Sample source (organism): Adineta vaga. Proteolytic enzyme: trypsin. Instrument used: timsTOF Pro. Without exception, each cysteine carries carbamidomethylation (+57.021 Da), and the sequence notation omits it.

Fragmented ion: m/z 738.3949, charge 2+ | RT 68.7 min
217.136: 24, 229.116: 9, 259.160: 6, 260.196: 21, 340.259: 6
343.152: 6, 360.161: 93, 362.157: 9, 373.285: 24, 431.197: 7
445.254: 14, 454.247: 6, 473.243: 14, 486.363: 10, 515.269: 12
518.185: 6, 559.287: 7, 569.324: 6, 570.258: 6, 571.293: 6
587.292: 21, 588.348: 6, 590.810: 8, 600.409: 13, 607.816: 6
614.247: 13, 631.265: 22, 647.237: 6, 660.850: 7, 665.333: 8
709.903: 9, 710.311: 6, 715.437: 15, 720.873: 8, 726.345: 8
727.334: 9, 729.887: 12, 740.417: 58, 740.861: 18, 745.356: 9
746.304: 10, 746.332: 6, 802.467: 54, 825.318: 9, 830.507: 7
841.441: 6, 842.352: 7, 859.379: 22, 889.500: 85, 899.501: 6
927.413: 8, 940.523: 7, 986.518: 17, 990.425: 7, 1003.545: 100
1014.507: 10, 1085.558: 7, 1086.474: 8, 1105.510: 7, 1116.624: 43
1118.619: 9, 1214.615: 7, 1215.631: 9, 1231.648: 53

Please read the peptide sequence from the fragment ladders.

The neutral mass is 1474.775 Da for the 2+ precursor at m/z 738.3949.

For the y series, read from the C-terminus and start from water plus a proton (19.018):
y2 260.196: +241.178 = a gap that could be K + L/I
y3 373.285: +113.089 = L/I
y4 486.363: +113.078 = L/I
y5 600.409: +114.046 = N
y6 715.437: +115.028 = D
y7 802.467: +87.030 = S
y8 889.500: +87.033 = S
y9 1003.545: +114.045 = N
y10 1116.624: +113.079 = L/I
y11 1231.648: +115.024 = D
Subtract the last y ion from the whole peptide (MH+): 244.13 = a gap that could be F + P, or L/I + M

b series read N-terminus first; origin at a proton (1.007):
b 360.161: +359.154 = an open gap
b 473.243: +113.082 = L/I
b 587.292: +114.049 = N
b 990.425: +403.133 = an open gap

Combined: {244.13}DLNSSDNLL{241.178}. These steps give only the mass of each gap. Leu and Ile weigh the same, so both are written L.

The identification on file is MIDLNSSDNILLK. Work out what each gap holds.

The gap of 244.13 is MI, calculated 244.125.
The gap of 241.178 is LK, calculated 241.179.
Calculated mass 1474.770 Da; observed 1474.775 Da.

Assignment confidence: 99%
Fragment assignments: y2 at 260.196; y3 at 373.285; y4 at 486.363; y5 at 600.409; y6 at 715.437; y7 at 802.467; y8 at 889.500; y8 2+ at 445.254; y9 at 1003.545; y10 at 1116.624; y11 at 1231.648; b3 at 360.161; b4 at 473.243; b5 at 587.292; b9 at 990.425; y9-NH3 at 986.518; y11-NH3 at 1214.615; y11-NH3 2+ at 607.816; b5-NH3 at 570.258; b10-NH3 at 1086.474; a2 at 217.136; parent-NH3 2+ at 729.887; int ID at 229.116; int ILL at 340.259